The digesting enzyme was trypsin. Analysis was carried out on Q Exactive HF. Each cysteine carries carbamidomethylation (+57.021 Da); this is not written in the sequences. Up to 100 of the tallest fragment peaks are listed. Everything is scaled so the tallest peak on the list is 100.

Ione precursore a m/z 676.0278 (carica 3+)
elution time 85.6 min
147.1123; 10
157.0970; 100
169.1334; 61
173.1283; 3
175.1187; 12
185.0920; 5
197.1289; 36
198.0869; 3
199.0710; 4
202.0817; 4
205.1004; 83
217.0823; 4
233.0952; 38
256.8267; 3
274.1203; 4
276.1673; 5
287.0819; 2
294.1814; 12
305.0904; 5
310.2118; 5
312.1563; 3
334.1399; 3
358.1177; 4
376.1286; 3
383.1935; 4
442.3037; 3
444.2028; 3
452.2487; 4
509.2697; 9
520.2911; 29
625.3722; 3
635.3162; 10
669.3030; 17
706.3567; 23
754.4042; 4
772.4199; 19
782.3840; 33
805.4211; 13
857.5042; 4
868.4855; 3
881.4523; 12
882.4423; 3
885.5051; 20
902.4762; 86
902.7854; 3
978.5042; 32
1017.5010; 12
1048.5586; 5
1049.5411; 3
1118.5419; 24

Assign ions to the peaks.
{"y1": 147.1123, "y2": 294.1814, "y4": 452.2487, "y5": 509.2697, "y6": 669.3030, "y7": 782.3840, "y8": 881.4523, "y9": 978.5042, "b4": 442.3037, "b7": 772.4199, "b8": 885.5051, "b9": 1048.5586, "b6-H2O": 625.3722, "b7-H2O": 754.4042, "b8-NH3": 868.4855, "a8": 857.5042, "internal CGS-H2O": 287.0819, "internal CGS": 305.0904, "internal PVL": 310.2118, "internal CGSA": 376.1286}

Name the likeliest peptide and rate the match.
KLTVNSEIYPVLCGSAFK
Chance of being right: 99%
Probable co-eluting peptide: TMTDPVADMLTR (2+, m/z 675.82): y1 175.1187, b2 233.0952, y2 276.1673, b3 334.1399, y4 520.2911, y5 635.3162, y6 706.3567, y7 805.4211, y8 902.4762, y9 1017.5010, y10 1118.5419